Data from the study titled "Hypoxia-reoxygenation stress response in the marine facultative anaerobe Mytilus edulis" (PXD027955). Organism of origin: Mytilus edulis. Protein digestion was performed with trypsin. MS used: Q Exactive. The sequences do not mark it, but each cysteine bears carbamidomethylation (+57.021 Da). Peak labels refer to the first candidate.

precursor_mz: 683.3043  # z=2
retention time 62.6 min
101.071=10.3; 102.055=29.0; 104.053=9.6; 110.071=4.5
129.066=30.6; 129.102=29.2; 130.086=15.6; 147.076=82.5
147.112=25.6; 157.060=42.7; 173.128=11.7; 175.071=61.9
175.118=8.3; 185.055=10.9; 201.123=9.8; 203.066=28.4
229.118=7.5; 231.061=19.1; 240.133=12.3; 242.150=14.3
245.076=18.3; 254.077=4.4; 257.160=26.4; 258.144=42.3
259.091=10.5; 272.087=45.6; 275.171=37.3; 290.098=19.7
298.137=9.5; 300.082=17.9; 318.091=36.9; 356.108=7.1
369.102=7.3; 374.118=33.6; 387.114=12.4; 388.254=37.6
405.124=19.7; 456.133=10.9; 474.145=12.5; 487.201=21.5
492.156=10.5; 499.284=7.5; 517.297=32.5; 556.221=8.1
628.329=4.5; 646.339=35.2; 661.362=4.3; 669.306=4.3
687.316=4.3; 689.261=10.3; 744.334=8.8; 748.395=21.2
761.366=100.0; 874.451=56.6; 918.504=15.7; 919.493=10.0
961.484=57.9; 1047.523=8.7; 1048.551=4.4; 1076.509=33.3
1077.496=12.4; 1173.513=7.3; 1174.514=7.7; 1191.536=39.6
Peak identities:
mz,ion
101.071,imm Q
102.055,imm E
129.102,y1-H2O
130.086,y1-NH3
147.076,a2
147.112,y1
157.060,b2-H2O
173.128,int(SL-CO)
175.071,b2
185.055,int(SD-H2O)
201.123,int(SL)
203.066,int(SD)
229.118,int(LD)
231.061,int(DD)
242.150,int(LQ)
245.076,int(DE)
257.160,y2-H2O
258.144,y2-NH3
259.091,int(EE)
272.087,b3-H2O
275.171,y2
290.098,b3
300.082,int(SDD-H2O)
318.091,int(SDD)
356.108,int(DEE-H2O)
374.118,int(DEE)
387.114,b4-H2O
388.254,y3
405.124,b4
474.145,b5-H2O
487.201,int(LDEE)
492.156,b5
499.284,y4-H2O
517.297,y4
628.329,y5-H2O
646.339,y5
744.334,y6-NH3
761.366,y6
874.451,y7
961.484,y8
1076.509,y9
1174.514,y10-NH3
1191.536,y10
Plausible peptides:
#1 SSDDSLDEELQK	very strong
Modified residues: none
Chemical formula: C54H88N14O27
Precursor error: -0.2 ppm
Matched intensity: 85%
Cleavages seen: 10 of 11
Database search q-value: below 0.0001
Organism: Mytilus edulis